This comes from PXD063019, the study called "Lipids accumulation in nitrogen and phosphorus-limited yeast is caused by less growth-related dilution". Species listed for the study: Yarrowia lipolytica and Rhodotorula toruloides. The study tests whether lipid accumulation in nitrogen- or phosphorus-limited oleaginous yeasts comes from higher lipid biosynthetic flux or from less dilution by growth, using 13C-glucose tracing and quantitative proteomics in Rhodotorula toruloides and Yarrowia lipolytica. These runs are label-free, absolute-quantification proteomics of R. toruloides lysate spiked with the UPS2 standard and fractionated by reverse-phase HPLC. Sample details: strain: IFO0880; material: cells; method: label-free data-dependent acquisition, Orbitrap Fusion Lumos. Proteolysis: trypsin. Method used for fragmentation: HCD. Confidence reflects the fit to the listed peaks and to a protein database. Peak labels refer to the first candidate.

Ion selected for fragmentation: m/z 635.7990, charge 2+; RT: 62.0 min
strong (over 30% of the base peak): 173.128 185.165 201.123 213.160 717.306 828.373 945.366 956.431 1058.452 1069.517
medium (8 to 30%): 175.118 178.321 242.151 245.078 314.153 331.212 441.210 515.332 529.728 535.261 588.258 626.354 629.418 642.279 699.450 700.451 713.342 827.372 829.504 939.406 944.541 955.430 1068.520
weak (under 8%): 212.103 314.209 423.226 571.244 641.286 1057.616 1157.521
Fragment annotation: y1 (175.118) | y4 (588.258) | y5 (717.306) | y6 (945.366) | y7 (1058.452) | y7^2 (529.728) | y8 (1157.521) | b2 (213.160) | y4-NH3 (571.244) | a2 (185.165)
Potential peptides: {"LVIC[Nethylmaleimide]EAC[Nethylmaleimide]NR": 0.99}
Mods: N-ethylmaleimide on C4 and N-ethylmaleimide on C7 | Molecular formula: C53H87N15O17S2 | Error: -0.9 ppm | Matched intensity: 44%